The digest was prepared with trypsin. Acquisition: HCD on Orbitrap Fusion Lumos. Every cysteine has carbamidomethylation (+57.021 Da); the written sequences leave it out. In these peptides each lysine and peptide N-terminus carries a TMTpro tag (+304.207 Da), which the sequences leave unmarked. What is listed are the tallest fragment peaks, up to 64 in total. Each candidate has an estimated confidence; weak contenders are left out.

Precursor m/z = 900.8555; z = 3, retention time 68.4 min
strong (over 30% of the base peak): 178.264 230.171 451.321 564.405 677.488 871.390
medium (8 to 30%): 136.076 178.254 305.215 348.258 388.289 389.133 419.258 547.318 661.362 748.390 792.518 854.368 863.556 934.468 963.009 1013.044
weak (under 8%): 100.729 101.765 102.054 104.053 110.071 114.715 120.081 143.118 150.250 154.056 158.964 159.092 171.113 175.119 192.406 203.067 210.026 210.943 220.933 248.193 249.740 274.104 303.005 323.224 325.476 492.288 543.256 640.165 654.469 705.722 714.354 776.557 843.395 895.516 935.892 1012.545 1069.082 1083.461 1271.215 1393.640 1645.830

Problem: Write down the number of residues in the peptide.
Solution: 16 residues in total.

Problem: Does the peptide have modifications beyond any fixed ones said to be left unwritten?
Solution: None.

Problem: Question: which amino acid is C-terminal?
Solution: Residue: lysine (K).

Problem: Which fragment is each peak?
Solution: 451.321 [y1]; 564.405 [y2]; 677.488 [y3]; 776.557 [y4]; 654.469 [y6^2]; 419.258 [b1]; 547.318 [b2]; 661.362 [b3]; 748.390 [b4]; 934.468 [b5]; 1393.640 [b10]; 963.009 [b12^2]; 1012.545 [b13^2]; 1069.082 [b14^2]; 102.054 [Imm-E]; 159.092 [Imm-W]; 305.215 [tag ion]; 1013.044 [b13^2 isotope]

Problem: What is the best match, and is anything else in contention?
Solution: {"NQNSWGTGEDVKVILK": 0.99}

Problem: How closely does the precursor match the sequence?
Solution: By calculation the m/z is 900.8549, which means an error of +0.7 ppm.

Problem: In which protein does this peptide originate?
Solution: Lamin-B1 (Lmnb1, P14733), residues 518 to 533.

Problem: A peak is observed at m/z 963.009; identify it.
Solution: m/z 963.009 = b12^2; the first 12 residues (NQNSWGTGEDVK), charge 2+.

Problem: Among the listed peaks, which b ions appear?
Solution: b1, b2, b3, b4, b5, b10, b12, b13 and b14.